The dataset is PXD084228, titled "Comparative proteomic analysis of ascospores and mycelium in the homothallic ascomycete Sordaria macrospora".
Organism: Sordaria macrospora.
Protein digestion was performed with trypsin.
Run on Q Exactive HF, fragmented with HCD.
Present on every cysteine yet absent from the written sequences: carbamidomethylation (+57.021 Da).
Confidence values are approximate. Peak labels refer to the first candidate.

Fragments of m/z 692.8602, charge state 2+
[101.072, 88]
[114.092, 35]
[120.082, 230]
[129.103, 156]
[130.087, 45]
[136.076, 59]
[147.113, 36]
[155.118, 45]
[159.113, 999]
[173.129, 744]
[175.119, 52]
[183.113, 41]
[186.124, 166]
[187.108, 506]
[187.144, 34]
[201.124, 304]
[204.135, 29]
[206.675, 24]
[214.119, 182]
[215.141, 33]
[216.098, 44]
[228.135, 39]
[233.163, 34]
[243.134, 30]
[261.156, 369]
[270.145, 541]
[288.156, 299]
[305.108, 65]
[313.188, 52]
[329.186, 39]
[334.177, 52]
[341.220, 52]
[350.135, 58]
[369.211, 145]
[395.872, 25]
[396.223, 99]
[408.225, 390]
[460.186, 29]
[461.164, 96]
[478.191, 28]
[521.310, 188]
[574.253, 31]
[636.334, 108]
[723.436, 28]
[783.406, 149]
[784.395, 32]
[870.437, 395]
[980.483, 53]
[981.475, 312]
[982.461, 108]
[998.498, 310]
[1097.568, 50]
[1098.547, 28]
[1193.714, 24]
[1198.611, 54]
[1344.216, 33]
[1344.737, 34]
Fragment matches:
mz,ion
101.072,imm. Q
120.082,imm. F
129.103,y1-H2O
130.087,y1-NH3
147.113,y1
159.113,a2
173.129,internal VT-CO
183.113,internal VT-H2O
186.124,y2-H2O
187.108,b2
201.124,internal VT
204.135,y2
216.098,internal QS
228.135,internal VQ
261.156,y3
270.145,b3-H2O
288.156,b3
350.135,internal SFD
369.211,b4-H2O
408.225,y4
521.310,y5
636.334,y6
783.406,y7
870.437,y8
980.483,y9-H2O
981.475,y9-NH3
998.498,y9
1097.568,y10
1198.611,y11
Proposed peptides:
* SVTVQSFDLFGGK	near certain, 99%
Theoretical neutral mass: 1383.7034 Da | Precursor mass error: +1.7 ppm | Bond coverage: 11 of 12 | Protein: Nudix hydrolase domain-containing protein (SMACR_01239, A0A8S8ZHK3) | Location: 115-127 | Protein's organism: Sordaria macrospora | Measured neutral mass: 1383.706 Da | Residues whose order the peaks leave open: S1-V2